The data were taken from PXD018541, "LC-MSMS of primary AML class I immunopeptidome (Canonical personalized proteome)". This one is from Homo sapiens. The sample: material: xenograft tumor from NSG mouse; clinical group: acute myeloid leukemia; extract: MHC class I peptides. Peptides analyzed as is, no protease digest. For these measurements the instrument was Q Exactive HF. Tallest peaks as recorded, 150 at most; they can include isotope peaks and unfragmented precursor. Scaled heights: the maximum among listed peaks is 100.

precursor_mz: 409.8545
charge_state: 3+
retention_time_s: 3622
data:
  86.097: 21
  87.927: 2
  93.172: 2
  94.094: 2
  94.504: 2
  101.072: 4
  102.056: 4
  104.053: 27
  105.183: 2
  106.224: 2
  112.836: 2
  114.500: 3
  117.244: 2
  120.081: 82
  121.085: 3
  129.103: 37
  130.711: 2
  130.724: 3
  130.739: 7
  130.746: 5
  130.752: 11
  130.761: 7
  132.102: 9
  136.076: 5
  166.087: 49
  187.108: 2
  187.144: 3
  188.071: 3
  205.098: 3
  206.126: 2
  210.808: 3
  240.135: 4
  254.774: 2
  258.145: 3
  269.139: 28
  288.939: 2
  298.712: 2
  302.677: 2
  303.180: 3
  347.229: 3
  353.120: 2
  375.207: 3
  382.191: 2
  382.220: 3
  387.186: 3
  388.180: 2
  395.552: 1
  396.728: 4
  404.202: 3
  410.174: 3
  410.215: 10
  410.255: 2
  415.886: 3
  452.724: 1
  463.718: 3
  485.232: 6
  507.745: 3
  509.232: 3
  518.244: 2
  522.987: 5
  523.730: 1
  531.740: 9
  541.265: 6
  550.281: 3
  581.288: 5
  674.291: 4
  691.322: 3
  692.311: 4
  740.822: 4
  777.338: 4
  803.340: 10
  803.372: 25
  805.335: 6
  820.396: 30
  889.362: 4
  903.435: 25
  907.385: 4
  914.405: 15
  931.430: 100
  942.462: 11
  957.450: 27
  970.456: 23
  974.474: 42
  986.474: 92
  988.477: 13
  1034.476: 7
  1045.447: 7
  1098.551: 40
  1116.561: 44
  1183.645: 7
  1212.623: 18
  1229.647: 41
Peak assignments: 166.09: y1 +F | 581.29: y4 +RQM | 258.15: b2 +KE | 387.19: b3 +E | 803.37: b6 +EMR | 931.43: b7 +Q | 531.74: b8++ +M | 240.14: b2-H2O | 914.41: b7-NH3 | 1045.45: b8-NH3 | 903.44: a7 | 101.07: imm Q | 102.06: imm E | 104.05: imm M | 120.08: imm F | 121.09: imm F isotope
Proposed sequence: KEEEMRQMF [0.99]
Chemical formula: C51H82N14O17S2; Calculated monoisotopic mass: 1226.5424 Da; Error: -0.6 ppm; Explained intensity: 35%; Bond coverage: 6 of 8; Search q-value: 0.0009; Observed mass: 1226.542 Da